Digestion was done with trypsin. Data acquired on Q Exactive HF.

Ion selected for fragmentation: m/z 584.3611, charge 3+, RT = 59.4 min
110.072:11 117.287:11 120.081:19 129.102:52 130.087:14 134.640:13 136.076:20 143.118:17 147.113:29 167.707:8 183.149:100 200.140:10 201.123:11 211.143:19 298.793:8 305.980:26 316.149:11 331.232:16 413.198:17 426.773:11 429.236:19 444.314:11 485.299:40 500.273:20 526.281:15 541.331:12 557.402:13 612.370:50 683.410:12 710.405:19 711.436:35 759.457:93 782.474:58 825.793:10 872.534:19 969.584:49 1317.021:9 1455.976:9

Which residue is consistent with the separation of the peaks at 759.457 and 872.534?
A residue mass of 113.084, that of leucine or isoleucine (L/I), matches the observed gap of 113.077.

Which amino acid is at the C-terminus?
Lysine, i.e. K.

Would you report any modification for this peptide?
None.

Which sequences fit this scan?
VAAKLEVAPISDIIAIK
Certainty: confident, 99%

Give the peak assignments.
129.102: y(1)-H2O, 130.087: y(1)-NH3, 143.118: a(2), 147.113: y(1), 183.149: int PI-CO, 200.140: int AK, 201.123: int IS, 211.143: int PI, 316.149: int ISD, 331.232: y(3), 413.198: int PISD, 429.236: int ISDI, 444.314: y(4), 485.299: y(9)^2+, 526.281: int PISDI, 557.402: y(5), 612.370: b(6), 711.436: b(7), 759.457: y(7), 782.474: b(8), 872.534: y(8), 969.584: y(9)

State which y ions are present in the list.
y1, y3, y4, y5, y7, y8 and y9.

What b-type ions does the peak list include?
b6, b7 and b8.

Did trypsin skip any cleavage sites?
1, on the C-terminal side of K4.